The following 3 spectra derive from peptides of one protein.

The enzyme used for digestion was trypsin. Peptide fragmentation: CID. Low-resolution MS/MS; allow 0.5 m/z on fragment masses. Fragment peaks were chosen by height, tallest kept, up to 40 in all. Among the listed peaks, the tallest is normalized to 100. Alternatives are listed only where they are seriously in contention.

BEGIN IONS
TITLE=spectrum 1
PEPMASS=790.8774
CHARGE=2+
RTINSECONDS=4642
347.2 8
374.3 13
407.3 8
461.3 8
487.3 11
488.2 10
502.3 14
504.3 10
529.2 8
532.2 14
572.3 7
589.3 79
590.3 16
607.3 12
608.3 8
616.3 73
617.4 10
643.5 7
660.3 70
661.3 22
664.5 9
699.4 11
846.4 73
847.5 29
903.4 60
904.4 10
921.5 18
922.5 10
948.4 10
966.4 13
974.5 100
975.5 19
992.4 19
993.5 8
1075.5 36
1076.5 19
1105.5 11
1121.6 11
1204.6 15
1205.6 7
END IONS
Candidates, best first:
1. FASAETQWASQQAR (99%)
Peak identities: 374.3: y3; 502.3: y4; 589.3: y5; 660.3: y6; 846.4: y7; 974.5: y8; 1075.5: y9; 1204.6: y10; 607.3: b6; 921.5: b8; 992.4: b9; 572.3: y5-17; 643.5: y6-17; 529.2: y9-18^2; 903.4: b8-18; 590.3: y5 13C; 661.3: y6 13C; 847.5: y7 13C; 922.5: b8 13C; 993.5: b9 13C; 1076.5: y9 13C; 1205.6: y10 13C

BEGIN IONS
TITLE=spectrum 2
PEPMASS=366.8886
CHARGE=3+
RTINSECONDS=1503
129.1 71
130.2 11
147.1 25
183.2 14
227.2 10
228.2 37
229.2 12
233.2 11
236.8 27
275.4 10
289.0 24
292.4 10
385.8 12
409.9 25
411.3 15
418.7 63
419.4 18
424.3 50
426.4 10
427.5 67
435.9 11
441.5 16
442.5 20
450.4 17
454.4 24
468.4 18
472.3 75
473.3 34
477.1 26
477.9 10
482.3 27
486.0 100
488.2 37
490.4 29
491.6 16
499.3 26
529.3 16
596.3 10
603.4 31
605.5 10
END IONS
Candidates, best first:
1. KAEVAKPEVK (95%)
Peak identities: 147.1: y1; 472.3: y4; 385.8: y7^2; 450.4: y8^2; 486.0: y9^2; 499.3: b5; 427.5: b8^2; 129.1: y1-18; 228.2: y2-18; 183.2: b2-17; 411.3: b4-17

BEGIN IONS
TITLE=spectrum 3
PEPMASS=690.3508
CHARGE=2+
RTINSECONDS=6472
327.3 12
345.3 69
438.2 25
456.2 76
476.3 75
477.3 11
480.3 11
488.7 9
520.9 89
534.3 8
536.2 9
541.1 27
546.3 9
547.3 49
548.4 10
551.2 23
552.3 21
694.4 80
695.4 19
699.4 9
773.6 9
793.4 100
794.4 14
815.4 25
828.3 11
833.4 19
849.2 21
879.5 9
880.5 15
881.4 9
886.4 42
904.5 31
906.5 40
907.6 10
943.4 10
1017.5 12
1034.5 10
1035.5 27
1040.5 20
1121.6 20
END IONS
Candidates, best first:
1. EESQLVFAMPTK (90%)
Peak identities: 345.3: y3; 476.3: y4; 547.3: y5; 694.4: y6; 793.4: y7; 906.5: y8; 1034.5: y9; 1121.6: y10; 833.4: b7; 904.5: b8; 1035.5: b9; 327.3: y3-18; 456.2: b4-18; 815.4: b7-18; 886.4: b8-18; 1017.5: b9-18 or y9-17; 477.3: y4 13C; 548.4: y5 13C; 695.4: y6 13C; 794.4: y7 13C; 907.6: y8 13C

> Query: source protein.
Putative disulphide-isomerase (Bd1341, Q6MNB8, Bdellovibrio bacteriovorus).

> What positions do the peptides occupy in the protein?
EESQLVFAMPTK (65-76), KAEVAKPEVK (117-126), FASAETQWASQQAR (298-311).

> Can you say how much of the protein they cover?
6% of the sequence (36 out of 557 residues).